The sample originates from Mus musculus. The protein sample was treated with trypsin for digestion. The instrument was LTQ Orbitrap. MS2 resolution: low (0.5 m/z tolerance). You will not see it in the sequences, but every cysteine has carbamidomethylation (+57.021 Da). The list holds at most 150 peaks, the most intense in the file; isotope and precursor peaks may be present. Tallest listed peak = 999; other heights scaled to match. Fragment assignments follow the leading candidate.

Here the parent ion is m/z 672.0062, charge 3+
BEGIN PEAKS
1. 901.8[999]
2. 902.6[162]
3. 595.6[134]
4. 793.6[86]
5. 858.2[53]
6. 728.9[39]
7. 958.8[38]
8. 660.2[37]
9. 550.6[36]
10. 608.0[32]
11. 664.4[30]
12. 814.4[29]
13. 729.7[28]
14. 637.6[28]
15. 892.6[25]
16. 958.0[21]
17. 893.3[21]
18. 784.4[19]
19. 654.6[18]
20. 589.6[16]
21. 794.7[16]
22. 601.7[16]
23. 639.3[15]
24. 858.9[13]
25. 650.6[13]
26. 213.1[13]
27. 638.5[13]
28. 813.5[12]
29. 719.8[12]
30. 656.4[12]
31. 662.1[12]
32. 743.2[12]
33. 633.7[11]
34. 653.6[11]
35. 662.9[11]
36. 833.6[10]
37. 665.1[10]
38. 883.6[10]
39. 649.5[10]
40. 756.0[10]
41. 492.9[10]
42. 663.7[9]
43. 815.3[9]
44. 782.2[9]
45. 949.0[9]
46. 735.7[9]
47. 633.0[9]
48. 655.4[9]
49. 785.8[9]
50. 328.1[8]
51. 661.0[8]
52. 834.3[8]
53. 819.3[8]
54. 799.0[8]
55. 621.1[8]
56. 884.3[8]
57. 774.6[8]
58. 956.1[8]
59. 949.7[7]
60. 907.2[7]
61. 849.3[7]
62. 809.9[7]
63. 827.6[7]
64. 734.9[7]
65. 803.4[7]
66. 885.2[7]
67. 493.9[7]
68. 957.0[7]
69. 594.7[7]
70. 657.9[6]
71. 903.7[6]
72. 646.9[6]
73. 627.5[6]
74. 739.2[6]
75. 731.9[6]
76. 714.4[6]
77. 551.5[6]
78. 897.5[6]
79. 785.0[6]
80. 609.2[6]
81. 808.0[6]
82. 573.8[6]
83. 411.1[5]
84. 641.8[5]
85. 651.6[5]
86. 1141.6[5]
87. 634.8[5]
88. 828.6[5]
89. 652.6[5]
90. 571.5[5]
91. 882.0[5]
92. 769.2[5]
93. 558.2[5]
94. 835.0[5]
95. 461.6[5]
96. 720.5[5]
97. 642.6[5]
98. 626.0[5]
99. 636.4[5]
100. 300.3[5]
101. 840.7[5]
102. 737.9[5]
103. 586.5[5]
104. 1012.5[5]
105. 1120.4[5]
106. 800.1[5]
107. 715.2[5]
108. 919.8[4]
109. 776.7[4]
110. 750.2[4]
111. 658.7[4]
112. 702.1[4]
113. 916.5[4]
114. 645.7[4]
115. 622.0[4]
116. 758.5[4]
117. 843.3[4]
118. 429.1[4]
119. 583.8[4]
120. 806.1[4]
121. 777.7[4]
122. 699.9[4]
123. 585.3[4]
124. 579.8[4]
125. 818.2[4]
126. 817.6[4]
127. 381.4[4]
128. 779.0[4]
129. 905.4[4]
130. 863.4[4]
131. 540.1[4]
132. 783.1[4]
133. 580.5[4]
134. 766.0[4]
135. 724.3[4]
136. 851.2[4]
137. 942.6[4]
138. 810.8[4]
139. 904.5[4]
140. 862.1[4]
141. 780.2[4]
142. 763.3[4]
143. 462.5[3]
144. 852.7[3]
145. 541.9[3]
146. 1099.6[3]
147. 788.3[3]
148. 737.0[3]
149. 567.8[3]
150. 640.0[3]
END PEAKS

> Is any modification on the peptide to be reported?
Modifications to report: none.

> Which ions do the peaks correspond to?
550.6: y9++
608.0: y10++
664.4: y11++
728.9: y12++
793.6: y13++
858.2: y14++
901.8: y15++
958.0: y16++
892.6: y15-H2O++
595.6: y15-H2O+++ or y5

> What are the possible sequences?
VLSEEEIDDNFKTLFSK [confident, 99%]